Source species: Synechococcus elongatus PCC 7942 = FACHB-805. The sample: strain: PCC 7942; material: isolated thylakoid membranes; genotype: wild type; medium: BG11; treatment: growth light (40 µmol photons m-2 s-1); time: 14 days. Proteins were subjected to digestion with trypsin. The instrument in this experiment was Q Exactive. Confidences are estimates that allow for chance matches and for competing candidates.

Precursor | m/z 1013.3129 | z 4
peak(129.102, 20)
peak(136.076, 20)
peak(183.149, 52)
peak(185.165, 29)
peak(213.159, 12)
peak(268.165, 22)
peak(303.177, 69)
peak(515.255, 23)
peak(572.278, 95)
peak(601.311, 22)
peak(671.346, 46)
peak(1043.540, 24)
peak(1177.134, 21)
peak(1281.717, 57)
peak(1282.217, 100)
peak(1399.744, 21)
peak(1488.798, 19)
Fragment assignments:
| m/z | ion |
|---|---|
| 303.177 | y3 +AGR |
| 515.255 | y5 +PD |
| 572.278 | y6 +G |
| 671.346 | y7 +V |
| 1043.540 | y11 |
| 1399.744 | y14 +KEV |
| 1281.717 | y26^2+ |
| 213.159 | b2 +VL |
| 1488.798 | b14 |
| 601.311 | b11-H2O^2+ |
| 185.165 | a2 |
| 268.165 | internal PIG |
| 136.076 | Y immonium |
| 1282.217 | y26^2+ isotope |
Best match: VLNGLKETYNSLGVPIGATVQAIQAIKEVTASLVGPDAGR (confidence 0.60)
Observed mass: 4049.222 Da